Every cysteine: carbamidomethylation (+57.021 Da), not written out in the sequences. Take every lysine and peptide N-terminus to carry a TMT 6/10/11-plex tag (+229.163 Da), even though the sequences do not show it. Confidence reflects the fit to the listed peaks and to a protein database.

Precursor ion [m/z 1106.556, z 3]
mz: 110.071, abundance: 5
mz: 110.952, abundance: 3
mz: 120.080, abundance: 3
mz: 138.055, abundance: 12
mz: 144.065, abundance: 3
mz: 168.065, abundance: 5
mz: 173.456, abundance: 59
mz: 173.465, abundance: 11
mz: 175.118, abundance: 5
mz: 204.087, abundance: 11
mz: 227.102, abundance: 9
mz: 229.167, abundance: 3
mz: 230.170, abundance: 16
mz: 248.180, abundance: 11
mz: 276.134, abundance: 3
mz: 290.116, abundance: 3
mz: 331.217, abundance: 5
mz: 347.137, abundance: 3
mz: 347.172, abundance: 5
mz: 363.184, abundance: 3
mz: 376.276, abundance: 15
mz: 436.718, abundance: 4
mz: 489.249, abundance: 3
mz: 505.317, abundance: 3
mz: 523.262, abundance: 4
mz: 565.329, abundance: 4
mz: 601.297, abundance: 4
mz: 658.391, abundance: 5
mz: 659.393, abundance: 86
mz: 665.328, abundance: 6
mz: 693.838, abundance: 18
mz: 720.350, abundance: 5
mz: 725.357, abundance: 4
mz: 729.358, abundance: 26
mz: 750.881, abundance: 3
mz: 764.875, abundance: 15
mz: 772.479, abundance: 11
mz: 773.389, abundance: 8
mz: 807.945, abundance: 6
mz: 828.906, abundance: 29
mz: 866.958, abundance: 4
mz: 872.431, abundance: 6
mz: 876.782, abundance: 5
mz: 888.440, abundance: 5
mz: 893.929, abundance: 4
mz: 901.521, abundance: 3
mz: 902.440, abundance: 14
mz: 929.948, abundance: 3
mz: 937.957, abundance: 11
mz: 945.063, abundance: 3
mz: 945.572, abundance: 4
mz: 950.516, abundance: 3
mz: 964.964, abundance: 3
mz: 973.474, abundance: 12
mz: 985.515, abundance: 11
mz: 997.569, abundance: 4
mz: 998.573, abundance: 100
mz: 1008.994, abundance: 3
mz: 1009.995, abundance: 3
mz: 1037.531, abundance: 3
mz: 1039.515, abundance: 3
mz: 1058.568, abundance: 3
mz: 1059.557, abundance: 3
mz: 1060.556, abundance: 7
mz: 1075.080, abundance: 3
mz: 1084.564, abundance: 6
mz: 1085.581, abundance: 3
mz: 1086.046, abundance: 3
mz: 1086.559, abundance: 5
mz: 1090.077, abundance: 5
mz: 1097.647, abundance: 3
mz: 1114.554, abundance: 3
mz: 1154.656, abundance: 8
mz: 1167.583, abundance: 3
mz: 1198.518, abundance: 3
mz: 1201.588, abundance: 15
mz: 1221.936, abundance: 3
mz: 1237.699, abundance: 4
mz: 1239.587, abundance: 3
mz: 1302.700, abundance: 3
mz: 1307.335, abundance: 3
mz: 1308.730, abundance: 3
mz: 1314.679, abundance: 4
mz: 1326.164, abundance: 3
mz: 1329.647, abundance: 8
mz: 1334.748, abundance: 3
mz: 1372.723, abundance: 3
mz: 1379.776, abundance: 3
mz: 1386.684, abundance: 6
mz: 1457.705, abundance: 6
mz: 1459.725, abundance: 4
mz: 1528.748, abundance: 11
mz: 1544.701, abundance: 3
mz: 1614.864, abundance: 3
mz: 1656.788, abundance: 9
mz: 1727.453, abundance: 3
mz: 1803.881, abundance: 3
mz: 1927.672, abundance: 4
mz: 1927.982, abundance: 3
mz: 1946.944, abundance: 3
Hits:
1. TPHCFLTDQGAAQFAAAM(ox)GVPEIPGEK | 0.99
Modifications: oxidation on M18 | Formula: C141[13C]8H231N35[15N]2O44S2 | Calculated monoisotopic mass: 3316.6626 Da | Bond coverage: 24 of 26 | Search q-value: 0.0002 | Measured neutral mass: 3316.646 Da | Residues whose order the peaks leave open: P2-H3, P24-G25
Peaks accounted for: 998.573 = y7+ | 659.393 = y4+ | 828.906 = b13++ | 729.358 = b11++ | 693.838 = b10++ | 230.170 = whole tag | 1201.588 = b8+ | 764.875 = b12++ | 376.276 = y1+ | 902.440 = b14++ | 973.474 = b16++ | 772.479 = y5+ | 937.957 = b15++ | 1528.748 = b12+ | 985.515 = b6+ | 227.102 = int(PE) | 1656.788 = b13+ | 1154.656 = y9+ | 1329.647 = b9+ | 1457.705 = b11+ | 1386.684 = b10+ | 665.328 = b9++ | 872.431 = b5+ | 1086.559 = b7+ | 347.172 = int(AQF) | 720.350 = b11-H2O++ | 331.217 = b1+ | 110.071 = imm. H | 601.297 = b8++ | 436.718 = b5++ | 1237.699 = y10-CH4SO+ | 725.357 = b4+ | 893.929 = b14-NH3++ | 565.329 = b3+ | 1372.723 = y11+ | 1058.568 = a7+ | 964.964 = b16-NH3++ | 1803.881 = b14+ | 1008.994 = b17++ | 901.521 = y6+ | 1097.647 = y8+ | 120.080 = imm. F | 505.317 = y2+ | 276.134 = int(QF) | 363.184 = b4++ | 1308.730 = y11-CH4SO+ | 1379.776 = y12-CH4SO+ | 347.137 = int(AAM(ox)G) | 290.116 = int(AAM(ox))

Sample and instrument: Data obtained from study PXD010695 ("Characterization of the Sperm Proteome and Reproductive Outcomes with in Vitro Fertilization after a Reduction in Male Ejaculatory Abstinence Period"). The origin of the sample is Homo sapiens. Sperm proteins digested with trypsin; label-free LC-MS/MS proteomics and analysis of lysine modifications (trimethyl, butyryl, propionyl, malonyl). Sample conditions: material: sperm from semen; clinical group: normal. Digestion: trypsin. Fragmentation: HCD; instrument: Orbitrap Fusion.